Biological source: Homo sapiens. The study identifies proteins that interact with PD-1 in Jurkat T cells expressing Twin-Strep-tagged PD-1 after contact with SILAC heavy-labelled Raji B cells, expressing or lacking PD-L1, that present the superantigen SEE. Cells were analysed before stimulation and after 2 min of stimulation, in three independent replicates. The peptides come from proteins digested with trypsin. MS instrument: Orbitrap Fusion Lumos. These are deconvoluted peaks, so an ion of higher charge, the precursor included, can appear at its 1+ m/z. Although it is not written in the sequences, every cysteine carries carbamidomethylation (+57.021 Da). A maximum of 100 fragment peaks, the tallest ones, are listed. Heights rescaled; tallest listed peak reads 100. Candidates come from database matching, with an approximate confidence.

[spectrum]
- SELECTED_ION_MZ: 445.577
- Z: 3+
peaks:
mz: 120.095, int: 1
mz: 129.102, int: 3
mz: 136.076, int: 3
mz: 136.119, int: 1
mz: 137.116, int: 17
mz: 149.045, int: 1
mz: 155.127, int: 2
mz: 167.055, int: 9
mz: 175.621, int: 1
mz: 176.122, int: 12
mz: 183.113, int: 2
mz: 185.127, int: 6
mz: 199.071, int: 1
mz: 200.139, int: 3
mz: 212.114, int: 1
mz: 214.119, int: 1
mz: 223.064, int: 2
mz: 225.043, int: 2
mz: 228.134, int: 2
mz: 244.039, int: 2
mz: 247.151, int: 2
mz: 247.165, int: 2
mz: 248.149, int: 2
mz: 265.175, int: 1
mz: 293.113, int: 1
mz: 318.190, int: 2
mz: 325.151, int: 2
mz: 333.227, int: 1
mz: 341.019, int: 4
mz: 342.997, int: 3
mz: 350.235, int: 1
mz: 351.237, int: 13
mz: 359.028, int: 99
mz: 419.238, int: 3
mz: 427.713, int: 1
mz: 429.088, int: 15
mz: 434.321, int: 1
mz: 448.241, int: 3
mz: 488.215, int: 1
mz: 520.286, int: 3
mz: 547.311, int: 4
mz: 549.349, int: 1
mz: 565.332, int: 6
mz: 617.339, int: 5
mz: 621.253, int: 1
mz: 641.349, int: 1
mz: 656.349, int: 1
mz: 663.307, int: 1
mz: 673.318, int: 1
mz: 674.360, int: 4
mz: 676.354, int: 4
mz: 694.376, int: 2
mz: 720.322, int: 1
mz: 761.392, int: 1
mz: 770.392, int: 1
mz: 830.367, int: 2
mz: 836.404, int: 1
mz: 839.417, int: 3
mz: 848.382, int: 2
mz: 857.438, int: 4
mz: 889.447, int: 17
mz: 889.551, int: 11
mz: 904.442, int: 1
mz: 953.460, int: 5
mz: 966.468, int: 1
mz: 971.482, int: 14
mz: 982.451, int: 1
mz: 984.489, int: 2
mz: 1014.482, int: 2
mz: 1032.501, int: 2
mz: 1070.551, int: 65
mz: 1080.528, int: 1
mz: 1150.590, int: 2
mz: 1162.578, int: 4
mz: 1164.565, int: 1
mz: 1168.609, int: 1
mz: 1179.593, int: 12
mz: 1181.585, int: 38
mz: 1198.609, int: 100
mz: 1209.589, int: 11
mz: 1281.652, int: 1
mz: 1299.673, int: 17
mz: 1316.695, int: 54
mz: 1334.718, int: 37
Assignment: K(+8)QVNYEVDR(+10)R(+10) (confident, 99%)
Modified residues: a heavy SILAC label on K1, a heavy SILAC label on R9 and a heavy SILAC label on R10
Molecular formula: C37[13C]18H91N9[15N]10O18
Calculated monoisotopic mass: 1333.7097 Da
Matched intensity: 47%
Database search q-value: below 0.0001
Measured neutral mass: 1333.709 Da
Order taken from the database: V7-D8
Peak labels: imm Y (136.076), y2++ (176.122), y1 (185.127), int(QV-CO) (200.139), int(VN) (214.119), int(QV) (228.134), b2-H2O (247.165), b2-NH3 (248.149), b2 (265.175), int(YE) (293.113), y2-H2O (333.227), y2 (351.237), y4 (565.332), b5 (641.349), y5 (694.376), b6 (770.392), y6 (857.438), b8-H2O (966.468), y7 (971.482), b8 (984.489), y8 (1070.551), b9 (1150.590), y9-NH3 (1181.585), y9 (1198.609), precursor (1334.718)